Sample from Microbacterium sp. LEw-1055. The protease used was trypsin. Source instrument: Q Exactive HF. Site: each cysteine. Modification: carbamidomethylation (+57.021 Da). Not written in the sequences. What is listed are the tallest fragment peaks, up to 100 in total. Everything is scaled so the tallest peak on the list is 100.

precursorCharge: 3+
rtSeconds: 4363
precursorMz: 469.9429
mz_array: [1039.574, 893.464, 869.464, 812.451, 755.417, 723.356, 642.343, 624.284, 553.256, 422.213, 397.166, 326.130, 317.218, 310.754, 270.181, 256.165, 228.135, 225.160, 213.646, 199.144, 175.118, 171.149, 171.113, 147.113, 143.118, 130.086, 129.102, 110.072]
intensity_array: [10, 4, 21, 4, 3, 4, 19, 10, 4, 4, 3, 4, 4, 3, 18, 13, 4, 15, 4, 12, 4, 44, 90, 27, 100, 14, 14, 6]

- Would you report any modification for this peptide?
  No, nothing to report.

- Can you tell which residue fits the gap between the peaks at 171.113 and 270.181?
  The residue matching the gap of 99.068 is valine (V), residue mass 99.068.

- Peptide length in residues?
  Residues: 15.

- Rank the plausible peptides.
  VAVVGLGGLGHMAVK
How sure: confident
Other contenders: none found

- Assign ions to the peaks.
  110.072: imm H; 129.102: y1-H2O; 130.086: y1-NH3; 143.118: a2; 147.113: y1; 171.113: b2; 171.149: int(VV-CO); 199.144: int(VV); 228.135: int(GLG); 256.165: int(VVG); 270.181: b3; 317.218: y3; 326.130: int(GHM); 397.166: int(GHMA); 642.343: y6; 755.417: y7; 812.451: y8; 869.464: y9; 1039.574: y11